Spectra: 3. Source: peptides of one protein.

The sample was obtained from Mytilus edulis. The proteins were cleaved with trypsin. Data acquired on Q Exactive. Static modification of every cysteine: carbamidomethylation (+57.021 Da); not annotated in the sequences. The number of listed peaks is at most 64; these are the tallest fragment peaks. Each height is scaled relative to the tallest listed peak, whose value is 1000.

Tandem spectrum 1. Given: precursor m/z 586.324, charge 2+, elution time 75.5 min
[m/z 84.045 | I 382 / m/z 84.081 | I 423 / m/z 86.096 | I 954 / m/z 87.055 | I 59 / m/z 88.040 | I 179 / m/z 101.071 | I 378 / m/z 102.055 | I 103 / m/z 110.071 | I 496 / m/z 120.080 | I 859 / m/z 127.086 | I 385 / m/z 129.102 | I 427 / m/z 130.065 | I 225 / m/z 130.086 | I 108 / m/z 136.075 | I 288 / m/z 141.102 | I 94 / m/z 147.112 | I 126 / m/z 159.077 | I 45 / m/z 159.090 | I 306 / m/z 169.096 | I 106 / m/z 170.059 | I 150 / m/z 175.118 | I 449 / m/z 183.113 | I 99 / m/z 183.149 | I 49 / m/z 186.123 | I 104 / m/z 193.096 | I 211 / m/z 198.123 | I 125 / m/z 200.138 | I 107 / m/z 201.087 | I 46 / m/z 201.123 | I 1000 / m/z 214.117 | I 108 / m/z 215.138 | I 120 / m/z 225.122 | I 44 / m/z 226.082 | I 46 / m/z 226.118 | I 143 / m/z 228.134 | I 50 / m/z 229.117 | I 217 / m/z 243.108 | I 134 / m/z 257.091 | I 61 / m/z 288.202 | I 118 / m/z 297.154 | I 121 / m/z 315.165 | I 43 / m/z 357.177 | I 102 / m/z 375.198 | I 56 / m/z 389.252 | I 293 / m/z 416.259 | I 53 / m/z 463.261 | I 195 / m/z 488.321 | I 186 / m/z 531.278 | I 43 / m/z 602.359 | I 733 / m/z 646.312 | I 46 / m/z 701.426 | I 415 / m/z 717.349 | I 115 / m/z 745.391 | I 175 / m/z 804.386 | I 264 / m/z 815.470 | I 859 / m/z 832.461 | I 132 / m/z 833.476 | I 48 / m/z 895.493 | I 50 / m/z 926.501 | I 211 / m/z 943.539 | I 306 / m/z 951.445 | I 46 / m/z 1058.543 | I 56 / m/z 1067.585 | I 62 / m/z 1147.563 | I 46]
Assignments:
| m/z | ion |
|---|---|
| 84.05 | Q-NH3 immonium |
| 86.10 | L/I immonium |
| 87.06 | N immonium |
| 88.04 | a1+ |
| 101.07 | Q immonium |
| 175.12 | y1+ |
| 186.12 | internal-NV-CO |
| 201.12 | a2+ |
| 214.12 | internal-NV |
| 215.14 | internal-TL |
| 229.12 | b2+ |
| 243.11 | internal-QN |
| 288.20 | y2+ |
| 297.15 | internal-NVT-H2O |
| 315.17 | internal-NVT |
| 357.18 | b3+ |
| 389.25 | y3+ |
| 463.26 | y8-H2O++ |
| 488.32 | y4+ |
| 602.36 | y5+ |
| 701.43 | y6+ |
| 815.47 | y7+ |
| 926.50 | y8-NH3+ |
| 943.54 | y8+ |
Best candidate: DLQNVNVTLR
Chance of being right: 99%

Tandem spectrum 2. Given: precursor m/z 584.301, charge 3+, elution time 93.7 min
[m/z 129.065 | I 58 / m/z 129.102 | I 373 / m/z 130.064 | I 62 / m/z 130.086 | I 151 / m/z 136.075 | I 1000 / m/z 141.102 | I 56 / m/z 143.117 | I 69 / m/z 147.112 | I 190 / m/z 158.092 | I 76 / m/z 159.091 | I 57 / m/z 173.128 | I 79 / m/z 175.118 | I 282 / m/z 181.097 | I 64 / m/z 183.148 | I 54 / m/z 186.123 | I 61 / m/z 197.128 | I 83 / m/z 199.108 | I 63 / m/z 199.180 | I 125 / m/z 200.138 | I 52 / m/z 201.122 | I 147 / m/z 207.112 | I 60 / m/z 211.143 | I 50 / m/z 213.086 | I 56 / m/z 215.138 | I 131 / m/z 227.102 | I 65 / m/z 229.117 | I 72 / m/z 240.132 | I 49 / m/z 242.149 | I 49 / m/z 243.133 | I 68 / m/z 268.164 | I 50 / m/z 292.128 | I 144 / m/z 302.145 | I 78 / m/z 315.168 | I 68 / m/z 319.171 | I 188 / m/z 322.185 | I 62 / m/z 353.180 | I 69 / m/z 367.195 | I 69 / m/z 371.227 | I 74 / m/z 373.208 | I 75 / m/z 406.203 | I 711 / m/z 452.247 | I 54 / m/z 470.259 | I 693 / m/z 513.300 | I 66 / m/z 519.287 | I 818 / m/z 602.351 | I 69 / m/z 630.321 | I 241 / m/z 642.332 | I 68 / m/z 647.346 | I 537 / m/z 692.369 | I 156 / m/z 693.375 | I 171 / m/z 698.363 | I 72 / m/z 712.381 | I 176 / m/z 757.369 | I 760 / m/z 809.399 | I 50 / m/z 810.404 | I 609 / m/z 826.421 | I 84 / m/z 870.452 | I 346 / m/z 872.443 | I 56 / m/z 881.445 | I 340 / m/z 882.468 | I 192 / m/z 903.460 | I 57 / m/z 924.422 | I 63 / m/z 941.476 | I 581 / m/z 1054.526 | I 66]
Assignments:
| m/z | ion |
|---|---|
| 136.08 | Y immonium |
| 158.09 | y1-NH3+ |
| 173.13 | internal-LS-CO |
| 175.12 | y1+ |
| 201.12 | internal-LS |
| 215.14 | internal-LE-CO |
| 229.12 | internal-DI |
| 242.15 | internal-QL |
| 243.13 | internal-LE |
| 292.13 | internal-YQ |
| 302.15 | y3-NH3+ |
| 315.17 | y6-H2O++ |
| 319.17 | y3+ |
| 371.23 | b3+ |
| 406.20 | y4+ |
| 513.30 | b5+ |
| 519.29 | y5+ |
| 630.32 | y6-NH3+ |
| 647.35 | y6+ |
| 757.37 | b7+ |
| 810.40 | y7+ |
| 870.45 | b8+ |
| 881.45 | y8+ |
Best candidate: KLEAAEDIAYQLSGSR
Chance of being right: 99%

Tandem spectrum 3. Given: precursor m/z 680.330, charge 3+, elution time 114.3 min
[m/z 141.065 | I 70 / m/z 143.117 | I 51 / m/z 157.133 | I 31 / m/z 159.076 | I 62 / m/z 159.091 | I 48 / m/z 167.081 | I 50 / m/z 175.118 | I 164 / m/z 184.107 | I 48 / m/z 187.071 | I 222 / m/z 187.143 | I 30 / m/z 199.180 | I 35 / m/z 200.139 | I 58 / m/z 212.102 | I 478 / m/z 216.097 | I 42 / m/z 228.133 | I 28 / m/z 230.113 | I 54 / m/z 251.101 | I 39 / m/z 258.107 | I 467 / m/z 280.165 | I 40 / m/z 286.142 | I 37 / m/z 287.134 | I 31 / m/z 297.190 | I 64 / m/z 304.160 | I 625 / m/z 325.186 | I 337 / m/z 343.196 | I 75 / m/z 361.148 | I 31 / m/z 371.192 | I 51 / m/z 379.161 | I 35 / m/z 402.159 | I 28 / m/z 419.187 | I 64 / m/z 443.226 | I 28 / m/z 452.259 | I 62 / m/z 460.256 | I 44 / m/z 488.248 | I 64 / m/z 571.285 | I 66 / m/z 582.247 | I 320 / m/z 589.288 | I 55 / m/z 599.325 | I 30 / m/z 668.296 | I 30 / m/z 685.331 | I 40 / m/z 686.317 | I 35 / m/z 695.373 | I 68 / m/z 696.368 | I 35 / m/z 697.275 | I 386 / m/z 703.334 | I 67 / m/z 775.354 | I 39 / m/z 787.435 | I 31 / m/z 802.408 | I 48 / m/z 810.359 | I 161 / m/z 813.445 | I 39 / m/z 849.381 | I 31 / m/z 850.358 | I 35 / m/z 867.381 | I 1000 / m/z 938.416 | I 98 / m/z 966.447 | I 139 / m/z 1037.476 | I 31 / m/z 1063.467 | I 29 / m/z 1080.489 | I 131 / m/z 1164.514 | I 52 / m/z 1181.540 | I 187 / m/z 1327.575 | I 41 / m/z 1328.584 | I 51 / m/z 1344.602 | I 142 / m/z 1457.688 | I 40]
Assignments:
| m/z | ion |
|---|---|
| 159.08 | a2+ |
| 175.12 | y1+ |
| 184.11 | internal-PN-CO |
| 187.07 | b2+ |
| 200.14 | internal-NI-CO |
| 212.10 | internal-PN |
| 216.10 | internal-TN |
| 228.13 | internal-NI |
| 230.11 | a3+ |
| 258.11 | b3+ |
| 287.13 | y2-NH3+ |
| 304.16 | y2+ |
| 325.19 | internal-LPN |
| 343.20 | a4+ |
| 361.15 | internal-YTN-H2O |
| 371.19 | b4+ |
| 379.16 | internal-YTN |
| 402.16 | y3-NH3+ |
| 419.19 | y3+ |
| 488.25 | internal-PNIY |
| 582.25 | y4+ |
| 695.37 | b7+ |
| 697.28 | y5+ |
| 703.33 | internal-PNIYTN |
| 810.36 | y6+ |
| 850.36 | y7-NH3+ |
| 867.38 | y7+ |
| 966.45 | y8+ |
| 1063.47 | y9-NH3+ |
| 1080.49 | y9+ |
| 1164.51 | y10-NH3+ |
| 1181.54 | y10+ |
| 1327.58 | y11-NH3+ |
| 1328.58 | y11-NH3+ M+1 |
| 1344.60 | y11+ |
| 1457.69 | y12+ |
Best candidate: ADALPNIYTNVGLDYDER
Chance of being right: 99%

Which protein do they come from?
Prohibitin (MEDL_50108, A0A8S3U687).

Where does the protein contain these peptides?
DLQNVNVTLR (82-91), ADALPNIYTNVGLDYDER (98-115), KLEAAEDIAYQLSGSR (223-238).

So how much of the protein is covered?
That is 44 of 255 residues, so 17%.